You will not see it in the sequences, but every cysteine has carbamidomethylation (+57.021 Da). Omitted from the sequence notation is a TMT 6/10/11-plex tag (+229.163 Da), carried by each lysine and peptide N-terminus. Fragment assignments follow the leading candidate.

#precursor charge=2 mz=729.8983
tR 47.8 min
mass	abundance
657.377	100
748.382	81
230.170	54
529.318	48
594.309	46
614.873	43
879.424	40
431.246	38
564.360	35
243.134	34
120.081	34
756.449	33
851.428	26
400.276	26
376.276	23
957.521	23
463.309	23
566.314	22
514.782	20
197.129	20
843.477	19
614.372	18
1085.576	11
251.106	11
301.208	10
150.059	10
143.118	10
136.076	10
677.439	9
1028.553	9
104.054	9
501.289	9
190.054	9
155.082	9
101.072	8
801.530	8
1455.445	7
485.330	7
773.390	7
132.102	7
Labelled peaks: 132.102 is y1+ +L, 431.246 is y4+ +GIE, 301.208 is b1+ +A, 400.276 is b2+ +V, 529.318 is b3+ +E, 657.377 is b4+ +Q, 756.449 is b5+ +V, 843.477 is b6+ +S, 957.521 is b7+ +N, 1028.553 is b8+ +A, 1085.576 is b9+ +G, 243.134 is y2-H2O+, 101.072 is immonium Q, 230.170 is cleaved tag
Rank 1: AVEQVSNAGIEL
Est. probability: 0.99
Formula: C60[13C]4H108N15[15N]O22
Precursor error: -7.4 ppm
Bond coverage: 10 of 11
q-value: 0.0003
Organism: Danio rerio
Neutral mass: 1457.782 Da
Cleavage: one end was not made by the enzyme

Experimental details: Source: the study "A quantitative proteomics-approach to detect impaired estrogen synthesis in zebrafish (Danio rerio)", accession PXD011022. Organism(s): Danio rerio. The sample: material: liver; time: 21 days exposure. The digestion used trypsin. The spectra were recorded on Q Exactive.